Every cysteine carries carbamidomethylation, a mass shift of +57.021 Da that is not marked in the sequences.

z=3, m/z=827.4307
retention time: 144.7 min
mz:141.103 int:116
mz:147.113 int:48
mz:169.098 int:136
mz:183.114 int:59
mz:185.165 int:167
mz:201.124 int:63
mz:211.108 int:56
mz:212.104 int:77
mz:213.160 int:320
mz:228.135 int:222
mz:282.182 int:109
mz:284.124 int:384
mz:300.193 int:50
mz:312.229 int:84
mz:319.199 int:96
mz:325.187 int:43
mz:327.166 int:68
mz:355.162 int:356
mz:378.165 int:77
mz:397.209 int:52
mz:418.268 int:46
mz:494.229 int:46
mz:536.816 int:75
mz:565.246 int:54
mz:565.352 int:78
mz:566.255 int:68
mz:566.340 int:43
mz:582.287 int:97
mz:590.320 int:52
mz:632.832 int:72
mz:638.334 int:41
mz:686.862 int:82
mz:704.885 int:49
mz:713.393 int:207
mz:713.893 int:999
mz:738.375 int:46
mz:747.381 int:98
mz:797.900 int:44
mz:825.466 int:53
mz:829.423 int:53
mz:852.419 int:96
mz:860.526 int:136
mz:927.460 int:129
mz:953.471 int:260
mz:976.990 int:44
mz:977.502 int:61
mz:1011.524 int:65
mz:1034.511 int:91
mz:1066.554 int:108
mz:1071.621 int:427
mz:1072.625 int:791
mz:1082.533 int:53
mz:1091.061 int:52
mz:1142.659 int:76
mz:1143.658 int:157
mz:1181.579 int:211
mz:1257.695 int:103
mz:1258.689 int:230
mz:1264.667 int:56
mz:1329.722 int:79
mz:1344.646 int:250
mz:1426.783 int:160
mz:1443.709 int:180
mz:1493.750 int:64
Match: ISVLDVSTATPTFHGELIGHTER
Posterior probability: 0.90
Next best: none
Mods: none; Chemical formula: C109H174N30O36; Precursor error: -0.2 ppm; Bonds covered: 9 of 22; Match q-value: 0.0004; Protein match: Gem nuclear organelle associated protein 5 (GEMIN5, A0A8V0YL91); Taxon: Gallus gallus; Measured neutral mass: 2479.270 Da
Peak labels: [(183.114, "b2-H2O"), (201.124, "b2"), (282.182, "b3-H2O"), (300.193, "b3"), (738.375, "y13-H2O^2+"), (747.381, "y13^2+"), (797.900, "y14^2+"), (825.466, "y7"), (927.460, "y17^2+"), (976.990, "y18^2+"), (1011.524, "y9"), (1034.511, "y19^2+"), (1082.533, "y20-NH3^2+"), (1091.061, "y20^2+"), (1493.750, "y13")]
Probable second peptide in the scan: LNPADAPNPVVFVATK [z=2] - y1 147.113, b2 228.135, y3 319.199, b3 325.187, y4 418.268, b6 582.287, y8 860.526, y10 1071.621, y11 1142.659, y12 1257.695

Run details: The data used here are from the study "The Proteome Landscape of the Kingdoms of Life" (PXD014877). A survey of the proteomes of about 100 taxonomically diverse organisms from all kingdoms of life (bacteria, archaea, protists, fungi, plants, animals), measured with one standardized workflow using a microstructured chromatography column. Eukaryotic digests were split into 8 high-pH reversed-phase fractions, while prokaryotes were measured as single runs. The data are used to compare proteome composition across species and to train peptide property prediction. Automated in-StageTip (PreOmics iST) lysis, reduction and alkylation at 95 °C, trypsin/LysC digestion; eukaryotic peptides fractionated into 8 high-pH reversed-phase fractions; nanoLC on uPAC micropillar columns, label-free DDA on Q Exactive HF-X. The sample: organism: Gallus gallus; fraction: high-pH fraction 7. Proteolytic enzyme: trypsin. How were the ions fragmented? By HCD.